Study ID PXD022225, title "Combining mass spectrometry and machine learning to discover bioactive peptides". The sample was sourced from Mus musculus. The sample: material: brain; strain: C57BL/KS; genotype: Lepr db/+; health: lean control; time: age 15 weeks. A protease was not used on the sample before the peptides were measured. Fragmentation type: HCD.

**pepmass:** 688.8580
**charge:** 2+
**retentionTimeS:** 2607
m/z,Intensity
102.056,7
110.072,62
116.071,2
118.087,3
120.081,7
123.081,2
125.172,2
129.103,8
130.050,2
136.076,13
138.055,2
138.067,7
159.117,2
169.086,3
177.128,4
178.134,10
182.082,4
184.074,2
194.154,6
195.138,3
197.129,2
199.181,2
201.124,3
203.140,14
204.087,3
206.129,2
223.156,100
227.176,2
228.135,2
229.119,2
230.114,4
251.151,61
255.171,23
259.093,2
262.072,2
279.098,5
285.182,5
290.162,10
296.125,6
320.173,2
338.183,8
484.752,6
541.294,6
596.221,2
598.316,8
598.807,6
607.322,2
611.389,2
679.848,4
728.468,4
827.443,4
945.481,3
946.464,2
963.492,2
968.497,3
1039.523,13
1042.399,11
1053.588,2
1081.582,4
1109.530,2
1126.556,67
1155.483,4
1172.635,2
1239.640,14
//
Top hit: HISPDRVYINY
Probability correct: 99%
Other possibilities: -
Elemental formula: C63H93N17O18
Monoisotopic mass: 1375.6884 Da
Intensity explained: 69%
From protein: Macrophage migration inhibitory factor (Mif, P34884)
Residues: 89-99
Organism: Mus musculus
What each peak is:
- 110.072: imm. H
- 136.076: imm. Y
- 182.082: y1
- 201.124: IS internal
- 223.156: a2
- 228.135: IN internal
- 251.151: b2
- 279.098: y2-NH3
- 296.125: y2
- 320.173: b3-H2O
- 338.183: b3
- 484.752: b8^2+
- 541.294: b9^2+
- 598.316: b10^2+
- 679.848: precursor-H2O^2+
- 827.443: y6
- 968.497: b8
- 1039.523: y8
- 1053.588: a9
- 1081.582: b9
- 1109.530: y9-NH3
- 1126.556: y9
- 1239.640: y10